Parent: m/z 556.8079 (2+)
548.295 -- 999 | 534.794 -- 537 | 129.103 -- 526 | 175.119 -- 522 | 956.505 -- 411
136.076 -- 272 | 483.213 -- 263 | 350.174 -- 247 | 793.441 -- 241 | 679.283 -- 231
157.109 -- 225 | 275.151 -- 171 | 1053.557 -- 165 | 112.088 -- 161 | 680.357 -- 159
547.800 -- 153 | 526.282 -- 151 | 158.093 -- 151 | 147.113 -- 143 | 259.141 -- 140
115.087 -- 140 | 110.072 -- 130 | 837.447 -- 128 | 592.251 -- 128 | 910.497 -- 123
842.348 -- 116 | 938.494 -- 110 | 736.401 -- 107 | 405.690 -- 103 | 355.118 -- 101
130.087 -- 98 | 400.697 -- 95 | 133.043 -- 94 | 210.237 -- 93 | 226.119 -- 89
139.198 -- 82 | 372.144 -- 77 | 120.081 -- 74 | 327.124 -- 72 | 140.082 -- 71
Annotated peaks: no assignments
Plausible peptides: unknown
Neutral mass: 1111.601 Da

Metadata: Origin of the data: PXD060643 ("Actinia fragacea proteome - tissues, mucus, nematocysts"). Sample species: Actinia fragacea. The sample: extract: SDT buffer protein extract, trypsin digest. The protease used was trypsin. Acquired on Q Exactive HF with HCD.